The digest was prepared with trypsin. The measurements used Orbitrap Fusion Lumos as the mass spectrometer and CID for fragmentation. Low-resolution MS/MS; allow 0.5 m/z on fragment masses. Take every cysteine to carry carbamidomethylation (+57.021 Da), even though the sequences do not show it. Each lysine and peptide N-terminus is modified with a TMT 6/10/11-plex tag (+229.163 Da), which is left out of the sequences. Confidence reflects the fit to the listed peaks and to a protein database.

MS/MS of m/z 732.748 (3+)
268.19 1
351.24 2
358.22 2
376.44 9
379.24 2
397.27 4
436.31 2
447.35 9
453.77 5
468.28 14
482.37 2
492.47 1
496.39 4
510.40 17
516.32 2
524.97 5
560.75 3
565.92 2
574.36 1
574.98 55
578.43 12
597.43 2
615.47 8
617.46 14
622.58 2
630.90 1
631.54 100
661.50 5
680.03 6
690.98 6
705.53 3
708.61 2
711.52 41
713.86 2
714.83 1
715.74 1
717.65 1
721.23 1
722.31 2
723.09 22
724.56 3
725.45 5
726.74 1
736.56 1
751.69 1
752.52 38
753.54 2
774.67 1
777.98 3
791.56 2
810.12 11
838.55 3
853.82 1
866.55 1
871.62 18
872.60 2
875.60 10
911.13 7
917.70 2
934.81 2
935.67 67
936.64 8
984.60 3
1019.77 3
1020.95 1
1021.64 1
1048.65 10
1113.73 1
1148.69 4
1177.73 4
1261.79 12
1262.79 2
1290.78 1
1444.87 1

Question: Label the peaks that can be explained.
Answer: y1 376.44, b2-H2O 397.27, y2 447.35, b7²⁺ 453.77, y6²⁺ 468.28, b8²⁺ 510.40, b3 516.32, y7²⁺ 524.97, b9²⁺ 574.98, y3 578.43, b4 615.47, b10-H2O²⁺ 622.58, b10²⁺ 631.54, b11²⁺ 680.03, y11²⁺ 723.09, a5 724.56, y4 725.45, b5 752.52, b5 iso1 753.54, b13²⁺ 810.12, y5 838.55, b14²⁺ 875.60, b15²⁺ 911.13, y6 935.67, y6 iso1 936.64, b8 1019.77, b8 iso1 1020.95, y7 1048.65, b9 1148.69, y8 1177.73, b10 1261.79, b10 iso1 1262.79, y9 1290.78, y11 1444.87

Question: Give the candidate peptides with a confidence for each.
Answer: NATVHPGLELPLM(+15.99)MAK
Conf.: 0.98

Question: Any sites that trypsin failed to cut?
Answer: None.

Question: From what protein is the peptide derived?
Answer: Phosphoribosyl pyrophosphate synthase-associated protein 1 (PRPSAP1, Q14558), residues 221 to 236.